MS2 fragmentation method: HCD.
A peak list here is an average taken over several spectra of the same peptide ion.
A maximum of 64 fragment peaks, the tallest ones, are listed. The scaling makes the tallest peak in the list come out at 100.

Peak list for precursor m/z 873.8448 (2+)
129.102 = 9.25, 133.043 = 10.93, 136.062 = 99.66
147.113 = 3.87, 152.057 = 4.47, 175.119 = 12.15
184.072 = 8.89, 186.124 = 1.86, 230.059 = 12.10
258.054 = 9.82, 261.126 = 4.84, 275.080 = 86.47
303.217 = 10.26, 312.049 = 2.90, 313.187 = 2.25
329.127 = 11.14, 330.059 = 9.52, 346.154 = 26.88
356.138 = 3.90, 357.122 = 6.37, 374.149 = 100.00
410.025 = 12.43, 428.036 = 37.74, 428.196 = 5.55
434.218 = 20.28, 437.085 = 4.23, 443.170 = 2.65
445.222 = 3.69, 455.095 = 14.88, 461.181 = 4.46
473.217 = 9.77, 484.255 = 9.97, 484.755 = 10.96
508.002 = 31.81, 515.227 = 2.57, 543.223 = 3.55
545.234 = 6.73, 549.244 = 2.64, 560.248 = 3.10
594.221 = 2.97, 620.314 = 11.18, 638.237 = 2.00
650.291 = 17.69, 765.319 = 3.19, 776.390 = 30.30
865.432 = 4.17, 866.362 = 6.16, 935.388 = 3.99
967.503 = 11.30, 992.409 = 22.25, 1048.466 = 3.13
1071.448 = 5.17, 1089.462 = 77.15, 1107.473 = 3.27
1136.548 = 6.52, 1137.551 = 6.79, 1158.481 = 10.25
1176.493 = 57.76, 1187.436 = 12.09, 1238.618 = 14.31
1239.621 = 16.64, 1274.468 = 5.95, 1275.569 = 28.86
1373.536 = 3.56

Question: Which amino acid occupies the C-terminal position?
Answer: The residue is arginine (R).

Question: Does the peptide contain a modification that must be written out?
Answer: Yes, this peptide carries carbamidomethylation on C1 and phosphorylation on S8.

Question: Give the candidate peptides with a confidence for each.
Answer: {"C[Carbamidomethyl]NVVSPGS[Phospho]TDTDMQR": "fairly high"}

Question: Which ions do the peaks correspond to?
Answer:
mz,ion
133.043,a1
175.119,y1
258.054,b2-NH3
275.080,b2
313.187,NVV internal
346.154,a3
356.138,b3-H2O
357.122,b3-NH3
374.149,b3
434.218,y3
445.222,a4
473.217,b4
543.223,b5-NH3
545.234,y10-H3PO4 2+
549.244,y4
560.248,b5
594.221,y10 2+
650.291,y5
765.319,y6
866.362,y7
935.388,y8-H3PO4
992.409,y9-H3PO4
1089.462,y10-H3PO4
1176.493,y11-H3PO4
1187.436,y10
1274.468,y11
1275.569,y12-H3PO4
1373.536,y12

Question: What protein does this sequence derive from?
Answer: 2,3-dihydro-2,3-dihydroxybenzoate dehydrogenase (entA, P15047), residues 169 to 183.